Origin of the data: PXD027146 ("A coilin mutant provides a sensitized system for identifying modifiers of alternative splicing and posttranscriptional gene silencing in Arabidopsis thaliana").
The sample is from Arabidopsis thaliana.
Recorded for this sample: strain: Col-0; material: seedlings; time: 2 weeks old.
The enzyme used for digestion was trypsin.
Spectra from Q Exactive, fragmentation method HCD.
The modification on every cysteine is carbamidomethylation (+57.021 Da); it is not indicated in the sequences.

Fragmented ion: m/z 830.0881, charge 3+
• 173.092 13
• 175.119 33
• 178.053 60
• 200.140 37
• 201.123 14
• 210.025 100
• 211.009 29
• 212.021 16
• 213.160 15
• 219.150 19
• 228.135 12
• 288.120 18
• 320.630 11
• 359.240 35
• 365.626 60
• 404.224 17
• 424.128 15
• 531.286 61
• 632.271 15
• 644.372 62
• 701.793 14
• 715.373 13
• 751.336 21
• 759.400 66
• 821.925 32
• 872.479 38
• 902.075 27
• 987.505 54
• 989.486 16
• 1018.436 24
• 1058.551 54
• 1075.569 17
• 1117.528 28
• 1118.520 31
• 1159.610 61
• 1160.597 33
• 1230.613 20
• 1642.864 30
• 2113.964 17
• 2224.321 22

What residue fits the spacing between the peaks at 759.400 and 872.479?
The gap amounts to 113.079; the matching residue is leucine or isoleucine (L/I) at residue mass 113.084.

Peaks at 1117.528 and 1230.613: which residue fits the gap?
They sit 113.085 apart, and that matches leucine or isoleucine (L/I) (residue mass 113.084).

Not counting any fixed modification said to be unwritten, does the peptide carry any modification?
No, none to report.

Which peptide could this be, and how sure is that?
VLAGPNYESEGLVTADLDLGDIAR (almost certain, 99%)

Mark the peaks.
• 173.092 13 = internal-TA
• 175.119 33 = y1
• 178.053 60 = ?
• 200.140 37 = ?
• 201.123 14 = internal-VT
• 210.025 100 = ?
• 211.009 29 = ?
• 212.021 16 = ?
• 213.160 15 = b2
• 219.150 19 = ?
• 228.135 12 = ?
• 288.120 18 = internal-TAD
• 320.630 11 = ?
• 359.240 35 = y3
• 365.626 60 = ?
• 404.224 17 = ?
• 424.128 15 = ?
• 531.286 61 = y5
• 632.271 15 = ?
• 644.372 62 = y6
• 701.793 14 = ?
• 715.373 13 = b7
• 751.336 21 = ?
• 759.400 66 = y7
• 821.925 32 = ?
• 872.479 38 = y8
• 902.075 27 = ?
• 987.505 54 = y9
• 989.486 16 = ?
• 1018.436 24 = ?
• 1058.551 54 = y10
• 1075.569 17 = ?
• 1117.528 28 = b11
• 1118.520 31 = ?
• 1159.610 61 = y11
• 1160.597 33 = ?
• 1230.613 20 = b12
• 1642.864 30 = ?
• 2113.964 17 = ?
• 2224.321 22 = ?

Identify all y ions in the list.
y1, y3, y5, y6, y7, y8, y9, y10 and y11.

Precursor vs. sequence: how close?
Theory gives m/z 830.0904; the error is then -2.7 ppm.